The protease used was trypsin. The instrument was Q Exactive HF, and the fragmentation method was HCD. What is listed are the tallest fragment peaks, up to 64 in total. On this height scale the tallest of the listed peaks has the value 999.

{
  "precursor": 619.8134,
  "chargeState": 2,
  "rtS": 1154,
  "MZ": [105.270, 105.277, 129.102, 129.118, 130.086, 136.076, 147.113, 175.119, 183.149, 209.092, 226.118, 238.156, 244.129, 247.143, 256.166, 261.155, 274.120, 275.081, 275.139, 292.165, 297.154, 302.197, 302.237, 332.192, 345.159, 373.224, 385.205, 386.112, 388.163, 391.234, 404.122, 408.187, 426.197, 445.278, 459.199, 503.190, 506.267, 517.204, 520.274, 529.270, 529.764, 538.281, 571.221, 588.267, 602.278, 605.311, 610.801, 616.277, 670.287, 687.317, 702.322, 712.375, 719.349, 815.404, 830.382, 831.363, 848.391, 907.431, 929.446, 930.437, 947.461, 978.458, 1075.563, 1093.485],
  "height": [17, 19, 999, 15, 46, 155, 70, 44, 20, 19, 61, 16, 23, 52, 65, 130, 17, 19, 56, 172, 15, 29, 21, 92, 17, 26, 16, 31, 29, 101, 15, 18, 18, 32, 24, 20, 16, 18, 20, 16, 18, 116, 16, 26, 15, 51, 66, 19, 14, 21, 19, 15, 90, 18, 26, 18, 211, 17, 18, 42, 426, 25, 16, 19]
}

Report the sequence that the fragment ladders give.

The precursor at m/z 619.8134, charge 2+, has a neutral mass of 1237.612 Da.

y ladder (C-terminus first), start = water + proton (19.018):
y1 147.113: +128.095 = K
y2 261.155: +114.042 = N
y3 332.192: +71.037 = A
y4 445.278: +113.086 = L/I
y5 605.311: +160.033 = C(+57.02)
y6 719.349: +114.038 = N
y7 848.391: +129.042 = E
y8 947.461: +99.070 = V
y9 1075.563: +128.102 = K
MH+ - last y ion: 163.06 = Y

Beginning at a proton (1.007), read the b ions from the N-terminus:
b2 292.165: +291.158 = perhaps K + Y (order unknown)
b3 391.234: +99.069 = V
b4 520.274: +129.040 = E
b? 907.431: +387.157 = a stretch that the mass alone does not identify
Taking water and the last b ion from MH+ leaves 313.18 = a stretch that the mass alone does not identify

matched_peptide = YKVENC[+57.0215]LANK; calculated_mass = 1237.613 Da. The ladders do not distinguish L from I.

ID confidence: 99%
Peaks accounted for: 129.102 = y1-H2O; 947.461 = y8; 848.391 = y7; 292.165 = b2; 136.076 = Imm-Y; 261.155 = y2; 538.281 = y9^2; 391.234 = b3; 332.192 = y3; 719.349 = y6; 147.113 = y1; 610.801 = precursor-H2O^2; 275.139 = b2-NH3; 605.311 = y5; 130.086 = y1-NH3; 930.437 = y8-NH3; 445.278 = y4; 386.112 = internal-ENC[+57.0215]-H2O; 388.163 = internal-NC[+57.0215]L; 373.224 = b3-H2O; 830.382 = y7-H2O; 459.199 = internal-NC[+57.0215]LA; 244.129 = y2-NH3; 503.190 = internal-VENC[+57.0215]; 520.274 = b4; 275.081 = internal-NC[+57.0215]; 702.322 = y6-NH3; 929.446 = y8-H2O; 529.764 = y9-NH3^2; 831.363 = y7-NH3; 517.204 = internal-ENC[+57.0215]L; 345.159 = internal-C[+57.0215]LA; 274.120 = internal-C[+57.0215]L; 907.431 = b7; 529.270 = y9-H2O^2; 1075.563 = y9; 404.122 = internal-ENC[+57.0215]